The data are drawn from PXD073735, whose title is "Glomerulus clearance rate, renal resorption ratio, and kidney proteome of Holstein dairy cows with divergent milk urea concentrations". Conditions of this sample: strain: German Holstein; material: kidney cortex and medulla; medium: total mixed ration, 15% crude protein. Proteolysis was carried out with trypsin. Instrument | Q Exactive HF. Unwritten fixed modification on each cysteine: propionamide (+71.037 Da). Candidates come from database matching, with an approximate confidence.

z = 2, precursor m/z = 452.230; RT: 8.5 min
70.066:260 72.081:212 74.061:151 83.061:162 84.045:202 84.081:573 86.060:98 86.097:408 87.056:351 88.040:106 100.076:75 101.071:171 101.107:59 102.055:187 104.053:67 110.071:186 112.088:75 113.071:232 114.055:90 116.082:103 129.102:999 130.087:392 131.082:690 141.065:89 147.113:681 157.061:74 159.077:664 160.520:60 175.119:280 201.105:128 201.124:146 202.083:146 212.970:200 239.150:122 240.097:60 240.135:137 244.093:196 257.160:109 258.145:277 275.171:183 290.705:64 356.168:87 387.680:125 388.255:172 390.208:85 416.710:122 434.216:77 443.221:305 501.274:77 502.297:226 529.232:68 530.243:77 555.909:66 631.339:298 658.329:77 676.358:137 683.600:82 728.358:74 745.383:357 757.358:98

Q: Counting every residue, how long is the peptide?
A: The peptide has 8 residues.

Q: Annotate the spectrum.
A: 147.113 (y1 +K) | 275.171 (y2 +Q) | 388.255 (y3 +L) | 502.297 (y4 +N) | 631.339 (y5 +E) | 745.383 (y6 +N) | 416.710 (y7^2 +S) | 159.077 (b2 +AS) | 129.102 (y1-H2O) | 130.087 (y1-NH3) | 257.160 (y2-H2O) | 258.145 (y2-NH3) | 728.358 (y6-NH3) | 141.065 (b2-H2O) | 131.082 (a2) | 443.221 (parent-H2O^2) | 202.083 (int(SN)) | 244.093 (int(NE)) | 84.045 (imm E-H2O) | 84.081 (imm K-NH3) | 86.097 (imm L/I) | 87.056 (imm N) | 101.071 (imm Q) | 101.107 (imm K) | 102.055 (imm E)

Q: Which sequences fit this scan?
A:
#1 ASNENLQK: 0.99